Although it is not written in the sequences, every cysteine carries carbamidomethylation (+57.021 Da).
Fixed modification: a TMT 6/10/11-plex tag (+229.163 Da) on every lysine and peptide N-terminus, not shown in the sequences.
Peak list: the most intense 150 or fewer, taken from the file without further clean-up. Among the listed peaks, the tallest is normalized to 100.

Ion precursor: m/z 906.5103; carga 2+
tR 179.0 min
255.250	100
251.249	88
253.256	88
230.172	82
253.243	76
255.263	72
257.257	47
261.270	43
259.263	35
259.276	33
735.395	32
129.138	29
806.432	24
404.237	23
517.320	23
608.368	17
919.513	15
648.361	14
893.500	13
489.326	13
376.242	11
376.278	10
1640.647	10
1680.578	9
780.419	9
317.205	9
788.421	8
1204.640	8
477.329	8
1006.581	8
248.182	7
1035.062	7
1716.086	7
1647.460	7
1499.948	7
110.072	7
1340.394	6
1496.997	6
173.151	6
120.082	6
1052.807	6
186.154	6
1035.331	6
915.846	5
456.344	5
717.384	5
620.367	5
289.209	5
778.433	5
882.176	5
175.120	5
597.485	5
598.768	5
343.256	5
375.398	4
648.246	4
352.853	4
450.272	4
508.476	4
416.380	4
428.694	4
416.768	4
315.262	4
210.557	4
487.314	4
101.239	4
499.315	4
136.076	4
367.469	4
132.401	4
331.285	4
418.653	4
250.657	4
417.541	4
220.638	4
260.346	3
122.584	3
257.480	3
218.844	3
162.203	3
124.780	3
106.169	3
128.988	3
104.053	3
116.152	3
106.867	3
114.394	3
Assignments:
mz,ion
376.278,y1 +K
477.329,y2 +T
608.368,y3 +M
780.419,y5 +GD
893.500,y6 +L
1006.581,y7 +I
317.205,b1 +S
404.237,b2 +S
517.320,b3 +L
648.361,b4 +M
735.395,b5 +S
806.432,b6 +A
919.513,b7 +I
1204.640,b10 +LGD
499.315,b3-H2O
717.384,b5-H2O
788.421,b6-H2O
289.209,a1
376.242,a2
489.326,a3
620.367,a4
778.433,a6
104.053,imm M
230.172,cleaved tag
129.138,reporter ion
Peptide call: SSLMSAILGDMTK (99%)
Modifications: only the fixed ones
Precursor mass error: +6.7 ppm
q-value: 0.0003
Source protein: ABC-type glutathione-S-conjugate transporter (MGAL_10B021373, A0A8B6GJ30)
Organism: Mytilus galloprovincialis
Precursor neutral mass: 1811.006 Da
Residues whose order the peaks leave open: G9-D10

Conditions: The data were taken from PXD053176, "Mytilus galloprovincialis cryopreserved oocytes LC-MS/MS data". The sample was taken from Mytilus galloprovincialis. Protein digestion was performed with trypsin. Instrument = LTQ Orbitrap Elite.